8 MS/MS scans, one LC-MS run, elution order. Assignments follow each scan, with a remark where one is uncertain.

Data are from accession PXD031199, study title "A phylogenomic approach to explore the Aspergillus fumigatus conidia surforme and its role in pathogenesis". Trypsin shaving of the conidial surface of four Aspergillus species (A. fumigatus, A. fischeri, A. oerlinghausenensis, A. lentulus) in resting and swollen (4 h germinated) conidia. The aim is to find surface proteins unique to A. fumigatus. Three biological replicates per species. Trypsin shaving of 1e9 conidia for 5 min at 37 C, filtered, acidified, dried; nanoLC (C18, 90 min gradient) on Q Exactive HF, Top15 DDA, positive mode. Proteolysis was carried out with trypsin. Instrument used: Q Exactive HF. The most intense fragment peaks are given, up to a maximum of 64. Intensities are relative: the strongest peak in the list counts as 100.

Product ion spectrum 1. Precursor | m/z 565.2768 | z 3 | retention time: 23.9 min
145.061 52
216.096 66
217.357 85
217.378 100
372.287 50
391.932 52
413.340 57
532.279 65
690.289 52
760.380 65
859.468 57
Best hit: SGAADGTM[Oxidation]KVEVAQSAR, 0.90
Error: -0.9 ppm; Share of listed intensity explained: 44%; Precursor neutral mass: 1692.809 Da
Peak labels: 216.10 b3 | 532.28 y5 | 760.38 y7 | 859.47 y8 | 145.06 b2

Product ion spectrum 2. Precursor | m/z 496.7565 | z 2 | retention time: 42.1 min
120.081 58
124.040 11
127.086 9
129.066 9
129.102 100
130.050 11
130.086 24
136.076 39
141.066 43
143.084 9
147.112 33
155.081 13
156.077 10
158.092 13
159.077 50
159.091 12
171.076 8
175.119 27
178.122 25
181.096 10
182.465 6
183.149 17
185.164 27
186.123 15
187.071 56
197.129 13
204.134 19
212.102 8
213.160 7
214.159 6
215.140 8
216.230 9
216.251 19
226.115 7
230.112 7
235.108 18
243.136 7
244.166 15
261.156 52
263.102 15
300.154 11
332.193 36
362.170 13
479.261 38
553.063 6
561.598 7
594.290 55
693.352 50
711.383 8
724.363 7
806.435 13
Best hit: GEIVDFAGGK, 0.99
Error: +1.0 ppm; Share of listed intensity explained: 65%; Precursor neutral mass: 991.498 Da
Peak labels: 129.10 y1-H2O | 120.08 imm. F | 187.07 b2 | 594.29 y6 | 261.16 y3 | 159.08 a2 | 693.35 y7 | 479.26 y5 | 332.19 y4 | 147.11 y1 | 185.16 internal-IV-CO | 130.09 y1-NH3 | 204.13 y2 | 235.11 internal-DF-CO | 263.10 internal-DF | 186.12 y2-H2O | 806.44 y8 | 362.17 internal-VDF | 300.15 b3 | 129.07 internal-AG | 215.14 internal-EI-CO | 213.16 internal-IV | 243.14 internal-EI

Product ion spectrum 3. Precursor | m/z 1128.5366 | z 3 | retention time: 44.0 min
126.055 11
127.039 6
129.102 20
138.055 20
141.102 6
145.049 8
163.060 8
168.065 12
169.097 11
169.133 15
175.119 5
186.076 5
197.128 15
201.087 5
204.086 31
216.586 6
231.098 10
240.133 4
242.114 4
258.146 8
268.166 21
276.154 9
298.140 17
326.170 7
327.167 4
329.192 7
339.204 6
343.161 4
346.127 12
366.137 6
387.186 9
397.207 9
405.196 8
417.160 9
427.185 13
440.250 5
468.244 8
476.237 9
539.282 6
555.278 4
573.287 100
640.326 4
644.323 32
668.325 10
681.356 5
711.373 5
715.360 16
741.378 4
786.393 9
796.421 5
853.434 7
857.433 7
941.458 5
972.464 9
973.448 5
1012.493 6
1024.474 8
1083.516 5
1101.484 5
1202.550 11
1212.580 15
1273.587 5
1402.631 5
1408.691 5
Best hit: TEDAKPVEAAAEPVAATSATAEATEAAAPAS[Formyl]AEEK, 0.35; or another sequence or form, 0.65
Precursor neutral mass: 3382.588 Da
Peak labels: 268.17 internal-PVA | 129.10 y1-H2O | 298.14 internal-AEP | 1212.58 b12 | 346.13 b3 | 1202.55 y12 | 231.10 b2 | 417.16 b4 | 276.15 y2 | 476.24 y4 | 972.46 y10 | 387.19 y3-H2O | 397.21 internal-PVEA | 258.15 y2-H2O | 405.20 y3 | 468.24 internal-PVEAA | 326.17 internal-PVE | 339.20 internal-PVAA | 539.28 internal-PVEAAA | 1012.49 b10 | 1083.52 b11 | 1408.69 b14 | 440.25 internal-PVAAT | 1402.63 y14 | 1273.59 y13 | 941.46 b9 | 240.13 internal-AAP | 741.38 b7 | 343.16 internal-EAAA

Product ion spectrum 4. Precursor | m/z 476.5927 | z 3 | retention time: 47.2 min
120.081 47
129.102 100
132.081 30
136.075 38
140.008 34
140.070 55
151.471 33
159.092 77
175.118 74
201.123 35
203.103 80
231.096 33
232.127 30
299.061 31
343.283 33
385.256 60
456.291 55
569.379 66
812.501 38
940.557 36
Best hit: TEAWQDKLAPIR, 0.99
Error: -0.4 ppm; Share of listed intensity explained: 53%; Precursor neutral mass: 1426.756 Da
Peak labels: 203.10 a2 | 159.09 imm. W | 175.12 y1 | 569.38 y5 | 385.26 y3 | 456.29 y4 | 812.50 y7 | 940.56 y8 | 231.10 b2

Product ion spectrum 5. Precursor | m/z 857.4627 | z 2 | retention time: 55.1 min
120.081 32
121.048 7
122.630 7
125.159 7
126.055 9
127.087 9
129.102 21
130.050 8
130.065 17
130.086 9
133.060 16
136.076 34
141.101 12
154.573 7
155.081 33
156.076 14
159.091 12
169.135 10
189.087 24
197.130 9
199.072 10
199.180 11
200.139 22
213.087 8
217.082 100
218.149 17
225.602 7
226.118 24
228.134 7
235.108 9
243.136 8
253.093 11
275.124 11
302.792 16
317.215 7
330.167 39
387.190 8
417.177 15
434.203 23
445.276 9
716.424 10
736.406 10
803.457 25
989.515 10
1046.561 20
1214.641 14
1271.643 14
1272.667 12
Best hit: SEIIGPAGWSGTIQVAK, 0.99
Error: +0.6 ppm; Share of listed intensity explained: 47%; Precursor neutral mass: 1712.911 Da
Peak labels: 217.08 b2 | 330.17 b3 | 803.46 y8 | 226.12 internal-GPA | 189.09 a2 | 200.14 y2-H2O | 129.10 y1-H2O | 1046.56 y10 | 218.15 y2 | 1214.64 y12 | 159.09 imm. W | 716.42 y7 | 199.07 b2-H2O | 445.28 y4 | 130.09 y1-NH3 | 317.22 y3

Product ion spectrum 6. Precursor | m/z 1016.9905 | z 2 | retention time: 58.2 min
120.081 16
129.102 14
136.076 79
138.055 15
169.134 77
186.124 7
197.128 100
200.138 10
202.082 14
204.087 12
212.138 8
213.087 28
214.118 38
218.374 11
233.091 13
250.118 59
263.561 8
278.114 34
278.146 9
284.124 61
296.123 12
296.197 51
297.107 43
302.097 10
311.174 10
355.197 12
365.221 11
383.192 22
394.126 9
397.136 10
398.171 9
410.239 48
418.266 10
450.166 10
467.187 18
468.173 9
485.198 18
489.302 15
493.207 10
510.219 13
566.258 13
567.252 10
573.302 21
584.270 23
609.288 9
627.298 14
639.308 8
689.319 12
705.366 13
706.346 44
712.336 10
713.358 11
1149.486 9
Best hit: SNPDAVSLEDTVVPVVN[Deamidated]YN, 0.85; or another sequence or form, 0.15
Error: +1.4 ppm; Share of listed intensity explained: 39%; Precursor neutral mass: 2031.966 Da
Peak labels: 136.08 imm. Y | 284.12 internal-PDA | 296.20 internal-VVP | 706.35 y6 | 278.11 y2-H2O | 584.27 b6 | 383.19 internal-PDAV | 485.20 b5 | 467.19 b5-H2O | 202.08 b2 | 510.22 y4 | 566.26 b6-H2O | 296.12 y2 | 689.32 y6-NH3 | 397.14 b4-NH3 | 468.17 b5-NH3 | 394.13 y3-NH3 | 609.29 y5

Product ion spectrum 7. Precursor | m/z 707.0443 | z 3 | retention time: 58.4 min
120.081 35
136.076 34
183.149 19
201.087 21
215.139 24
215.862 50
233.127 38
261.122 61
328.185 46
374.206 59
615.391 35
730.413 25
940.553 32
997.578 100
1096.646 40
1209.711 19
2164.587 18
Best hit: GSGTAEFPYLVGPLDAIQKR, 0.90
Error: +0.1 ppm; Share of listed intensity explained: 76%; Precursor neutral mass: 2118.111 Da
Peak labels: 997.58 y9 | 261.12 internal-PY | 374.21 internal-PYL | 1096.65 y10 | 233.13 internal-PY-CO | 120.08 imm. F | 615.39 y5 | 136.08 imm. Y | 940.55 y8 | 730.41 y6 | 201.09 internal-AE | 1209.71 y11

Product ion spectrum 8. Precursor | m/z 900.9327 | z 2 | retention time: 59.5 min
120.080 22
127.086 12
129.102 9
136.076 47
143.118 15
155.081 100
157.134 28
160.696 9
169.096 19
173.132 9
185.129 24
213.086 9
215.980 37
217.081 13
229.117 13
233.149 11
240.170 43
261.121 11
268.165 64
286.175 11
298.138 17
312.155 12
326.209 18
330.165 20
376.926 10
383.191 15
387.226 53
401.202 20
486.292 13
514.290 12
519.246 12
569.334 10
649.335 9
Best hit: ALTDLYDTVSGDYPGIT, 0.85; or another sequence or form, 0.15
Error: +2.4 ppm; Share of listed intensity explained: 46%; Precursor neutral mass: 1799.851 Da
Peak labels: 268.17 b3-H2O | 387.23 y4 | 136.08 imm. Y | 157.13 a2 | 185.13 b2 | 330.17 internal-LTD | 401.20 b4 | 383.19 b4-H2O | 486.29 a5 | 514.29 b5 | 312.16 internal-LTD-H2O | 233.15 y2 | 286.18 b3